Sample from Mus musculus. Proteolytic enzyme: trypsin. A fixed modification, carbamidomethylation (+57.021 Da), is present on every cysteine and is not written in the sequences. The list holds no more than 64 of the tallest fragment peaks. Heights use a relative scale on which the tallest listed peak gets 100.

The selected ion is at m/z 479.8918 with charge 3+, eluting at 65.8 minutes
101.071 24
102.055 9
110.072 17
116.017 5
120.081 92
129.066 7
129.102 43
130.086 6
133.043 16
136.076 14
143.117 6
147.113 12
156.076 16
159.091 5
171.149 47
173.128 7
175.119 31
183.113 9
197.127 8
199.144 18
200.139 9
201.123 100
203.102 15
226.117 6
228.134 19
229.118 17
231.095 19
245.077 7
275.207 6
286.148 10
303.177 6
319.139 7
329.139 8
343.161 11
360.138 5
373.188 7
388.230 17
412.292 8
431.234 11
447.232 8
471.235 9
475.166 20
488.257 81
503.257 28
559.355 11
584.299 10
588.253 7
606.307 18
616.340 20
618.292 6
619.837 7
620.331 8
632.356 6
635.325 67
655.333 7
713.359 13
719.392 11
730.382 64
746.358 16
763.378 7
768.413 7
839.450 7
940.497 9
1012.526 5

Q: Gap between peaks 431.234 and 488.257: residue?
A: The distance between the peaks is 57.023, which fits the residue mass of glycine (G), 57.021.

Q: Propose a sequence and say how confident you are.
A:
1) TEEDLSQFGQQR: 0.99

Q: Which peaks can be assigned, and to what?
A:
101.071,immonium Q
102.055,immonium E
120.081,immonium F
175.119,y(1)
203.102,a(2)
231.095,b(2)
286.148,y(2)-NH3
303.177,y(2)
360.138,b(3)
431.234,y(3)
471.235,y(4)-NH3
475.166,b(4)
488.257,y(4)
588.253,b(5)
618.292,y(5)-NH3
635.325,y(5)
746.358,y(6)-NH3
763.378,y(6)
Another precursor seems to contribute: VVAGVATALAHKYH [z=3] - y(1) 156.076, b(2) 199.144, y(2) 319.139, y(3) 447.232, y(5) 655.333, y(6) 768.413, y(7) 839.450, y(8) 940.497